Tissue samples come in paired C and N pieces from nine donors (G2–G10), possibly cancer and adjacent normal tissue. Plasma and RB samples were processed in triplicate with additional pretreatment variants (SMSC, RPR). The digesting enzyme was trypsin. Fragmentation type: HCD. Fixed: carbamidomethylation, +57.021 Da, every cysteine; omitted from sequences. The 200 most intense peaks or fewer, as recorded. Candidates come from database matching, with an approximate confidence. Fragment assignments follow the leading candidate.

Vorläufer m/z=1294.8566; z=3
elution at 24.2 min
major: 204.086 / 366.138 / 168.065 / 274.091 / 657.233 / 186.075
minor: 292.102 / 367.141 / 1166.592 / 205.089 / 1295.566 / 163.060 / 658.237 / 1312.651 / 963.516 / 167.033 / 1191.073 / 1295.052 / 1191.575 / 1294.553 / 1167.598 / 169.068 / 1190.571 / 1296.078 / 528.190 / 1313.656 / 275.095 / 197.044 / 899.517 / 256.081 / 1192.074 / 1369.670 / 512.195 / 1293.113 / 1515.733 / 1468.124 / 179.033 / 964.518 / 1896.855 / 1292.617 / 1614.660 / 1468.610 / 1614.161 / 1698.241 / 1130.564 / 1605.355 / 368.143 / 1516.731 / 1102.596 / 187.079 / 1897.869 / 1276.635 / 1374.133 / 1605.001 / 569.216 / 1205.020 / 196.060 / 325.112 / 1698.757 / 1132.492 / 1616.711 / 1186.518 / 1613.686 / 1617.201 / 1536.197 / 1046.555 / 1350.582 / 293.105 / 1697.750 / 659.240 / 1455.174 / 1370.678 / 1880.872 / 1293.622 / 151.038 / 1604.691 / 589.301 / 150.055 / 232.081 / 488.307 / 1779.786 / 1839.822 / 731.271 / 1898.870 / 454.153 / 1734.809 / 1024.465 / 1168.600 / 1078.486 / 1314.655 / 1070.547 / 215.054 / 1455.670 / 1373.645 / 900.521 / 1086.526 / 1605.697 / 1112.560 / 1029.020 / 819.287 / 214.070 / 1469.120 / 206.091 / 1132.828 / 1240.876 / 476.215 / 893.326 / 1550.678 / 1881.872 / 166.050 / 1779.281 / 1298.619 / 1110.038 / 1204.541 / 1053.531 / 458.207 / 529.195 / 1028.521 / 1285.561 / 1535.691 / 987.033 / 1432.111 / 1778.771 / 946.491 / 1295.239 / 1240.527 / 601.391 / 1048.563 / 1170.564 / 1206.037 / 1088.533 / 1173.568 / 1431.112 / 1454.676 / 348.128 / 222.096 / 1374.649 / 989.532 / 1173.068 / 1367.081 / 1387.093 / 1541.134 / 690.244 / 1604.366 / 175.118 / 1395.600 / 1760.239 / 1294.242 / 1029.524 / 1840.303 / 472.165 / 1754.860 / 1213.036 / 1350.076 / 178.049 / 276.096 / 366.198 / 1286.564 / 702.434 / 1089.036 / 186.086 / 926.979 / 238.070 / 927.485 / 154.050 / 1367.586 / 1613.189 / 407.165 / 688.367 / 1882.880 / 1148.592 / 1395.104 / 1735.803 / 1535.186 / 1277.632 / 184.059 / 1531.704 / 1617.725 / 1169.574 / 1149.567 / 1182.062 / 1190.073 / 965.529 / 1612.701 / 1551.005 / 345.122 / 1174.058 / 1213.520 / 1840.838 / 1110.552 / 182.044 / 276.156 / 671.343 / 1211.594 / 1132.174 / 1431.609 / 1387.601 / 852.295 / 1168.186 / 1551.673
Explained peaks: 488.31 is y4, 589.30 is b5, 168.07 is HexNAc-2H2O, 186.08 is HexNAc-H2O, 204.09 is HexNAc, 274.09 is NeuAc-H2O, 292.10 is NeuAc, 366.14 is HexHexNAc, 512.20 is HexHexNAcFuc, 528.19 is Hex2HexNAc, 657.23 is HexHexNAcNeuAc, 963.52 is Y0, 1166.59 is Y1, 1312.65 is Y1+Fuc, 1369.67 is Y2, 1515.73 is Y2+Fuc, 169.07 is HexNAc-2H2O M+1, 187.08 is HexNAc-H2O M+1, 205.09 is HexNAc M+1, 206.09 is HexNAc M+2, 275.10 is NeuAc-H2O M+1, 276.10 is NeuAc-H2O M+2, 293.11 is NeuAc M+1, 367.14 is HexHexNAc M+1, 368.14 is HexHexNAc M+2, 529.20 is Hex2HexNAc M+1, 658.24 is HexHexNAcNeuAc M+1, 659.24 is HexHexNAcNeuAc M+2, 964.52 is Y0 M+1, 965.53 is Y0 M+2, 1167.60 is Y1 M+1, 1168.60 is Y1 M+2, 1313.66 is Y1+Fuc M+1, 1314.66 is Y1+Fuc M+2, 1370.68 is Y2 M+1, 1516.73 is Y2+Fuc M+1
Candidates: {"N(HexNAc6Hex6Fuc1NeuAc2)M(ox)TLLVEK": 0.90}
PTMs: an N-glycan of composition HexNAc6Hex6Fuc1NeuAc2 on N1 and oxidation on M2
Calculated monoisotopic mass: 3881.5526 Da
Precursor error: -1.2 ppm
Share of listed intensity explained: 69%
Measured neutral mass: 3881.548 Da
Order not fixed by the main ion series: N1-L4, V6-K8